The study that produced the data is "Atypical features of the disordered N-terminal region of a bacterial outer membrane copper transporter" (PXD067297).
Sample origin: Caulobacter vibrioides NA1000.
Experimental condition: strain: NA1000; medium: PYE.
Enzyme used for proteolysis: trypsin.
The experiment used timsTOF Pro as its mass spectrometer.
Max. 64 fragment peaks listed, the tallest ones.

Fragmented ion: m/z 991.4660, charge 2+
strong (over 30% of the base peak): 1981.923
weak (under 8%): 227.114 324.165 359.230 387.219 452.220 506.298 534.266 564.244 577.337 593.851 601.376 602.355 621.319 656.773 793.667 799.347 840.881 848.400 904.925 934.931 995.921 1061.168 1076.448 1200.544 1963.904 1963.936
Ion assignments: 227.114 = y2, 324.165 = y3, 359.230 = a4, 387.219 = b4, 452.220 = y4, 904.925 = b17-H2O²⁺, 934.931 = y17²⁺, 1076.448 = y9, 1981.923 = precursor
Proposed sequence: LSSVFLSATNHEEDQPAH
How sure: 0.90
Competing matches: n/a
Calculated monoisotopic mass: 1980.9177 Da
Precursor error: -0.1 ppm
Cleavages seen: 6 of 17
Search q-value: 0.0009
Protein: Electron transfer flavoprotein-ubiquinone oxidoreductase (fzeA, A0A0H3C7Z9)
Position in protein: 460-477
Taxon: Caulobacter vibrioides
Measured neutral mass: 1980.917 Da
Residues the ladder does not order: S2-V4, F5-T9, N10-D14, A17-H18